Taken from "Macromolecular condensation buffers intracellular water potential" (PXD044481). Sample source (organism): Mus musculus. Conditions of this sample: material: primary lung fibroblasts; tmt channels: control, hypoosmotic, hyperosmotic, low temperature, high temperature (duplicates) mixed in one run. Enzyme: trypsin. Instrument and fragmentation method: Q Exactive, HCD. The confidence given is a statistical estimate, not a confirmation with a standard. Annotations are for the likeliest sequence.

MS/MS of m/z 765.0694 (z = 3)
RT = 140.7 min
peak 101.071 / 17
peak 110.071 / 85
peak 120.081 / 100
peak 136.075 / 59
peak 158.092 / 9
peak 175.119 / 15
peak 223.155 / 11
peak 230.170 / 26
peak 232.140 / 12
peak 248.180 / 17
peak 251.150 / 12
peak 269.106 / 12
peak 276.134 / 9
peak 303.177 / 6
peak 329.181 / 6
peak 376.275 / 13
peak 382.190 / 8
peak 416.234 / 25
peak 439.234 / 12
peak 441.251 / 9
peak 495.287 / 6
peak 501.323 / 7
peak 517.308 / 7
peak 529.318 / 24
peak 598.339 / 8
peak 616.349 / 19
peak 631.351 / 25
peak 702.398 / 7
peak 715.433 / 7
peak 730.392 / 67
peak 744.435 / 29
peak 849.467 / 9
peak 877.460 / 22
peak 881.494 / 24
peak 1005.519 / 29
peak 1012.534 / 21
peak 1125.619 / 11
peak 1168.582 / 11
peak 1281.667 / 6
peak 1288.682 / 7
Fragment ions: y1 (175.119); y2 (232.140); y3 (303.177); y5 (517.308); y6 (631.351); y7 (744.435); y8 (881.494); y8^2 (441.251); y9 (1012.534); y10 (1125.619); y11 (1288.682); b2 (416.234); b3 (529.318); b4 (616.349); b5 (730.392); b6 (877.460); b7 (1005.519); b8 (1168.582); b9 (1281.667); y1-17 (158.092); b4-18 (598.339); a3 (501.323); a5 (702.398); a6 (849.467); int HL-28 (223.155); int HL (251.150); int MH (269.106); int FQ (276.134); int LNT (329.181); int LMH (382.190); imm(Q) (101.071); imm(H) (110.071); imm(F) (120.081); imm(Y) (136.075); intact tag (230.170)
Putative peptide: [+229.1629]-GEISNFQYLMHLNTLAGR (0.99)
Elemental formula: C99[13C]4H162N27[15N]O29S
Calculated monoisotopic mass: 2292.1888 Da
Precursor error: -1.0 ppm
Matched intensity: 93%
Source protein: WD repeat and FYVE domain-containing protein 3 (Wdfy3, Q6VNB8)
Location: 2683-2700
Order not shown by the fragments: G1-E2, T14-L15